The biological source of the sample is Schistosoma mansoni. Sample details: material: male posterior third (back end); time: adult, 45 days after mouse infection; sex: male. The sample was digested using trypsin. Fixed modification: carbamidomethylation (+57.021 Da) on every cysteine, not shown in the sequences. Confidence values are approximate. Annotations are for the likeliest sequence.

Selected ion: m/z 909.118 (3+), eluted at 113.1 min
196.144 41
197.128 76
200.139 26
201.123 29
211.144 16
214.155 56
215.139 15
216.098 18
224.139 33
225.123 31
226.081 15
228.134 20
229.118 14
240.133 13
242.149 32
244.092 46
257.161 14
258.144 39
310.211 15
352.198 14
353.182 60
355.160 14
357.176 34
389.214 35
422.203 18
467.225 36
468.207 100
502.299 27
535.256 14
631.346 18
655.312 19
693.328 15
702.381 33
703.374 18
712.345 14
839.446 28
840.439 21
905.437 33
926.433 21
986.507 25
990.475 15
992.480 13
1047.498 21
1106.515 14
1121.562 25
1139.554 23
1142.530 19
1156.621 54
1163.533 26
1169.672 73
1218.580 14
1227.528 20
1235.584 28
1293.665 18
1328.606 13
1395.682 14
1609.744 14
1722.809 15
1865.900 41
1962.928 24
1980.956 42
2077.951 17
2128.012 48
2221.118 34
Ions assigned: y(3) +NQK (389.214); y(4) +L (502.299); y(5) +E (631.346); y(6) +A (702.381); y(7) +H (839.446); y(8) +F (986.507); y(10) +GL (1156.621); y(11) +H (1293.665); y(16) (1865.900); y(17) +D (1980.956); y(18) +F (2128.012); b(2) +QL (242.149); y(2)-H2O (257.161); y(2)-NH3 (258.144); y(17)-H2O (1962.928); b(2)-H2O (224.139); b(2)-NH3 (225.123); b(3)-H2O (352.198); b(3)-NH3 (353.182); b(4)-H2O (467.225); b(4)-NH3 (468.207); b(14)-NH3 (1609.744); b(15)-NH3 (1722.809); b(18)-NH3 (2077.951); a(2) (214.155); internal LN-CO (200.139); internal DL-CO (201.123); internal NT (216.098); internal LN (228.134); internal DL (229.118); internal QD (244.092); internal LQD (357.176)
Matches:
#1 QLQDLFDNDKNTHGLFHAELNQK	almost certain
Mods: none; Chemical formula: C119H181N35O39; Bonds covered: 12 of 22; Observed mass: 2724.332 Da; Order not fixed by the main ion series: Q1-L2, Q3-L5, N8-T12, G14-L15, N21-K23